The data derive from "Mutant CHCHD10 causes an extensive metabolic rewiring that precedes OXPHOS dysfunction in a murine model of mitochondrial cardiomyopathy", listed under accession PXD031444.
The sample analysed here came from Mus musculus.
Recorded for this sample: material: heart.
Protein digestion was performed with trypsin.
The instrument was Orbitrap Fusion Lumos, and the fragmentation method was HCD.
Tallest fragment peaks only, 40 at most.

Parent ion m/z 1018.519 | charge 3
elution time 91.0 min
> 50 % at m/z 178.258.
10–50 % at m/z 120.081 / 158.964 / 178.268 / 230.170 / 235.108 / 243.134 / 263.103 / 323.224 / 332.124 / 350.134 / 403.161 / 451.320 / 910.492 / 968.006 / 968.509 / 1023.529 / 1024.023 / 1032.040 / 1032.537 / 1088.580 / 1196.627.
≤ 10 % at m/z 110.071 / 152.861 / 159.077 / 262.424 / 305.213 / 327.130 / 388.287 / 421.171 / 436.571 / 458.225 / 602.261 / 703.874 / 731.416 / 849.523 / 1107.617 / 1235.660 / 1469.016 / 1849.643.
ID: DFSALESQLQDTQELLQEENRQK[+304.2071], probability 0.99
Molecular formula: C123[13C]7H210N34[15N]2O48; Bond coverage: 12 of 22; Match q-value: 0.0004; Residues whose order the peaks leave open: D1-F2, L5-Q8, T12-E14, N20-Q22
Peak identities: 451.320: y1, 849.523: y4, 1107.617: y6, 1235.660: y7, 731.416: y9++, 910.492: y12++, 968.006: y13++, 1032.040: y14++, 1088.580: y15++, 263.103: b2, 350.134: b3, 421.171: b4, 1023.529: y14-NH3++, 332.124: b3-H2O, 403.161: b4-H2O, 235.108: a2, 159.077: SA internal, 243.134: LE internal, 458.225: LESQ internal, 120.081: Imm-F, 305.213: tag ion, 968.509: y13++ 13C, 1024.023: y14-NH3++ 13C, 1032.537: y14++ 13C